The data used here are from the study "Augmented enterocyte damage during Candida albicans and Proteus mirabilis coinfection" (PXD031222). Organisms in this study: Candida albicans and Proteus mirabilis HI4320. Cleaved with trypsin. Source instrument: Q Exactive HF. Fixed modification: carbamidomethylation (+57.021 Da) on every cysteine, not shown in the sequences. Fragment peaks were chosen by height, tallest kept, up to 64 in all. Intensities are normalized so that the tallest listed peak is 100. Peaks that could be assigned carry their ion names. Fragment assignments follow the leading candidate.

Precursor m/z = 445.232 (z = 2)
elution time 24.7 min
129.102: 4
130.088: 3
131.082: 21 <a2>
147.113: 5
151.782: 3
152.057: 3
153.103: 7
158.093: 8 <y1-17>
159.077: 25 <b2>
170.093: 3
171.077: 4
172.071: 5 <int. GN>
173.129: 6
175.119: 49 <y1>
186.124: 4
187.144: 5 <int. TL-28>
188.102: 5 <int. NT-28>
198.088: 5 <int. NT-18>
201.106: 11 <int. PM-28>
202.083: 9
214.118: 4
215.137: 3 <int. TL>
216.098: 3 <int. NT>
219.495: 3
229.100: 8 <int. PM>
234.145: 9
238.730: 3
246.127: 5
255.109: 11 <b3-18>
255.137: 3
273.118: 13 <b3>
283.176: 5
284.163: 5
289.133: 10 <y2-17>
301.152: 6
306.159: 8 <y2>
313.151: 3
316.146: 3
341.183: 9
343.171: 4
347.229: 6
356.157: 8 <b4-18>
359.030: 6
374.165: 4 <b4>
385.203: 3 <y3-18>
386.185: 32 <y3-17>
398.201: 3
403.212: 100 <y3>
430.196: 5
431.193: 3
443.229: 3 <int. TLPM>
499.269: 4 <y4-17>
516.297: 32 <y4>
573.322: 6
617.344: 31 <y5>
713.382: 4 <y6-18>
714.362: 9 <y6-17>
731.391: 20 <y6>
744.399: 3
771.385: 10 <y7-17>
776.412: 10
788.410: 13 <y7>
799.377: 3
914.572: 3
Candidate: TGNTLPMR 99%
Mods: none
Formula: C36H64N12O12S
Intensity explained: 74%
Protein: Large ribosomal subunit protein uL2 (rplB, B4F1I7)
Observed mass: 888.449 Da